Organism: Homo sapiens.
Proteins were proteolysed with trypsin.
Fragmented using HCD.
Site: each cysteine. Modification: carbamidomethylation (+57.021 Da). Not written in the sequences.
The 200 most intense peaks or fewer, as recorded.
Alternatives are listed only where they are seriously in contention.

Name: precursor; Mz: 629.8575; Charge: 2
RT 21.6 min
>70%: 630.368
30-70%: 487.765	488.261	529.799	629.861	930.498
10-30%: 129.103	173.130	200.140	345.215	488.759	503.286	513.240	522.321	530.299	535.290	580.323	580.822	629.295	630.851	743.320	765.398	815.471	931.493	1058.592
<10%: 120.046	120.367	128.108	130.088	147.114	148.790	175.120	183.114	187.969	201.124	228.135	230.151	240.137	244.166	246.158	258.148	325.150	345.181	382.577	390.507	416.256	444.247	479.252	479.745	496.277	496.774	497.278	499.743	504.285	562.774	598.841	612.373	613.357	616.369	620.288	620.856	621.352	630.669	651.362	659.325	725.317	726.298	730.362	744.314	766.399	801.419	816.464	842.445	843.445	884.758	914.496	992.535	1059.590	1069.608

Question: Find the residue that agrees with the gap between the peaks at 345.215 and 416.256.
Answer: The two peaks differ by 71.041; this matches alanine (A), residue mass 71.037.

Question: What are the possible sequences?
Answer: VTKDAQLSAPTK
ID confidence: very high, 99%

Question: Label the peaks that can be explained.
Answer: 630.368 -> parent 2+ isotope, 629.861 -> parent 2+, 930.498 -> y9, 529.799 -> y10 2+, 129.103 -> y1-H2O, 580.323 -> y11 2+, 345.215 -> y3, 530.299 -> y10 2+ isotope, 1058.592 -> y10, 580.822 -> y11 2+ isotope, 931.493 -> y9 isotope, 815.471 -> y8, 503.286 -> y5, 173.130 -> a2, 616.369 -> y6, 1059.590 -> y10 isotope, 230.151 -> y2-H2O, 201.124 -> b2, 416.256 -> y4, 621.352 -> parent-NH3 2+, 914.496 -> b9, 444.247 -> b4, 147.114 -> y1, 620.856 -> parent-H2O 2+, 504.285 -> y5 isotope, 130.088 -> y1-NH3, 345.181 -> internal TKD, 183.114 -> b2-H2O